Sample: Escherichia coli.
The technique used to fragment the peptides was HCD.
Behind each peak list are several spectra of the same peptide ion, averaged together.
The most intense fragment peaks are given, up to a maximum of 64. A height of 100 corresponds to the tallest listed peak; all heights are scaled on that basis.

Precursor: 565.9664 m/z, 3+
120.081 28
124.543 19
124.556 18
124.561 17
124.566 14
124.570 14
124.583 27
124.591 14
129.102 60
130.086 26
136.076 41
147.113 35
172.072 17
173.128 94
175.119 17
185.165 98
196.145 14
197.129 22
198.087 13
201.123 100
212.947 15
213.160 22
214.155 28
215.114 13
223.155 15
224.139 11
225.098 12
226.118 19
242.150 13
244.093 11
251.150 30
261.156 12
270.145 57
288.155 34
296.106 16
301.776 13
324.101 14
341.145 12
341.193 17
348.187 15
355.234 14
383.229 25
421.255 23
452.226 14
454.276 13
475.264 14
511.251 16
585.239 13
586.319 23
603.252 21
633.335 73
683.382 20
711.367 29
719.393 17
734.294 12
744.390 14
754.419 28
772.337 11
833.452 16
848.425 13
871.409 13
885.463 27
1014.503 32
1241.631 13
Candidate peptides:
* IVGGGAGGLEMATQLGHK - almost certain
Modified residues: none
Elemental formula: C72H122N22O23S
Explained intensity: 26%
Backbone bonds with an ion: 9 of 17
Source protein: Type II NADH:quinone oxidoreductase (ndh, P00393)
Protein positions: 10-27
Order not shown by the fragments: I1-V2, G3-A6, G7-L9, T13-Q14, G16-H17
Fragment ions: y1-H2O (129.102) | y1-NH3 (130.086) | y1 (147.113) | internal GGG (172.072) | a2 (185.165) | b2 (213.160) | y3 (341.193) | y4 (454.276) | y6 (683.382) | y7 (754.419) | y8 (885.463) | y9 (1014.503) | y12 (1241.631)